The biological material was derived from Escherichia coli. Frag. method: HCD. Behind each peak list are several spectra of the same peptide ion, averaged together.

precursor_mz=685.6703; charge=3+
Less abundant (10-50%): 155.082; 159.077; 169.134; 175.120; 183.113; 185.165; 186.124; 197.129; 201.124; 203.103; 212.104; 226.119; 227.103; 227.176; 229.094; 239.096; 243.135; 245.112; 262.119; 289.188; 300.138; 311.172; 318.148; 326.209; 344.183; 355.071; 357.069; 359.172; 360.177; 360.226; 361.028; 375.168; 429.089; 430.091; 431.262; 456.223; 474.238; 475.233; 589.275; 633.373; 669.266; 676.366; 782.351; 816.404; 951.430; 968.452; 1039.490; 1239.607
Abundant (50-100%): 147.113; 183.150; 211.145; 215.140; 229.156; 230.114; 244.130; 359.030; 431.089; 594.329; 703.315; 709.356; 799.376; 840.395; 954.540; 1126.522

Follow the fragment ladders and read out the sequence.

Precursor m/z = 685.6703, charge = 3+, neutral mass = 2053.989 Da.

y series (read from the C-terminus; start 19.018, water plus a proton):
y1 147.113: +128.095 = K
y? 360.226: +213.113 = a gap, perhaps G + R, or N + V
y? 431.262: +71.036 = A
y? 594.329: +163.067 = Y
y? 709.356: +115.027 = D
y? 840.395: +131.039 = M
y? 968.452: +128.057 = Q
y? 1039.490: +71.038 = A
y? 1126.522: +87.032 = S
y? 1239.607: +113.085 = L/I
Mass difference, last y ion to MH+: 815.39 = an unassigned stretch

Stepping through the b ions from the N-terminus, beginning from a proton (1.007):
b2 262.119: +261.112 = a gap, perhaps F + N
b4 475.233: +213.114 = a gap, perhaps G + R, or N + V
b5 589.275: +114.042 = N
b6 703.315: +114.040 = N
b7 816.404: +113.089 = L/I

Partial sequence: (261.112 Da)(213.114 Da)NNLLSAQMDYA(213.113 Da)K. L stands for leucine or isoleucine, which have the same mass.

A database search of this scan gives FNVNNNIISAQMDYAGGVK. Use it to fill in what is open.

261.112 = FN (calculated 261.111)
213.114 = VN (calculated 213.111)
213.113 = GGV (calculated 213.111)
The peptide's calculated mass is 2053.989 Da.

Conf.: confident
Fragment ions: 147.113 y1, 229.156 y2-NH3, 262.119 b2, 360.226 y4, 431.262 y5, 456.223 int NNNI, 475.233 b4, 589.275 b5, 594.329 y6, 703.315 b6, 709.356 y7, 799.376 b7-NH3, 816.404 b7, 840.395 y8, 951.430 y9-NH3, 968.452 y9, 1039.490 y10, 1126.522 y11, 1239.607 y12